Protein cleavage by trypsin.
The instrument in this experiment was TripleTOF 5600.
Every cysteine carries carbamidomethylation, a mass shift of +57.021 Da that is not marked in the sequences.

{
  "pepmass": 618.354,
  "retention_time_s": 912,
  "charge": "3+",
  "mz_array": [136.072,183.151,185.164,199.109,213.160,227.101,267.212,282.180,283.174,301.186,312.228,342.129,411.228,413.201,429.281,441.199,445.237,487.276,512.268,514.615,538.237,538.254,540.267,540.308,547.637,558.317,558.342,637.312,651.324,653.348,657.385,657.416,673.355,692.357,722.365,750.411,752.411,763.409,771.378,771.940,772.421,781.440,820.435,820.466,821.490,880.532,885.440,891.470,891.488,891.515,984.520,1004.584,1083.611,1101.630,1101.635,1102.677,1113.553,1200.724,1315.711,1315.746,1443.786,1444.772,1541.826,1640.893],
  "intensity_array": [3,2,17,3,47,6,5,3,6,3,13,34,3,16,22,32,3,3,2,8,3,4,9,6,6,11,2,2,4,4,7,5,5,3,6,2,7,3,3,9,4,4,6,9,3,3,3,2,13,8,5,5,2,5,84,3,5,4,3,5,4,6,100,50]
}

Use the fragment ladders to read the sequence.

The precursor appears at m/z 618.354 with charge 3+; its neutral mass is 1852.040 Da.

Reading from the C-terminal end, the y series starts at water plus a proton (19.018):
y(n) 429.281: +410.263 = residues not identified by this step
y(n) 558.317: +129.036 = E
y(n) 657.385: +99.068 = V
y(n) 820.466: +163.081 = Y
y(n) 891.488: +71.022 = A
y(n) 1004.584: +113.096 = L/I
y(n) 1101.630: +97.046 = P
y(n) 1315.711: +214.081 = a gap that could be D + V
y(n) 1444.772: +129.061 = E
y(n) 1541.826: +97.054 = P
y(n) 1640.893: +99.067 = V
From the last y ion to the intact peptide (MH+): 212.15 = a gap that could be L/I + V

b ions: N-terminus first, starting mass one proton (1.007):
b2 213.160: +212.153 = a gap that could be L/I + V
b3 312.228: +99.068 = V
b(n) 653.348: +341.120 = residues not identified by this step
b(n) 752.411: +99.063 = V

Given the precursor mass, the b ion at 653.348 and the y ion at 1315.711 break bonds that are 115.00 apart: D

Sequence with mass gaps: [gap 212.153]VPEDVPLAYVE[gap 410.263]. Any L could be I.

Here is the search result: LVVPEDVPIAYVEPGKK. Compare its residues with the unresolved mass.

Gap 212.153 -> LV (212.152)
Gap 410.263 -> PGKK (410.264)
Its calculated mass is 1852.035 Da, and the precursor gives 1852.040.

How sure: 99%
Ions assigned:
y(14): 1541.826
y(15): 1640.893
b(2): 213.160
PED internal: 342.129
VPED internal: 441.199
y(4): 429.281
a(2): 185.164
y(8): 891.488
b(3): 312.228
y(5): 558.317
y(7): 820.466
y(14)³⁺: 514.615
b(7): 752.411
y(6): 657.385
PGK internal: 283.174
y(5)-H2O: 540.308
y(15)³⁺: 547.637
PE internal: 227.101
y(13): 1444.772
y(9): 1004.584
PIAYVE internal: 673.355
y(10): 1101.630
b(6): 653.348
PEDVP internal: 538.254
y(12): 1315.711
PIA internal: 282.180
PE-CO internal: 199.109
y(10)-H2O: 1083.611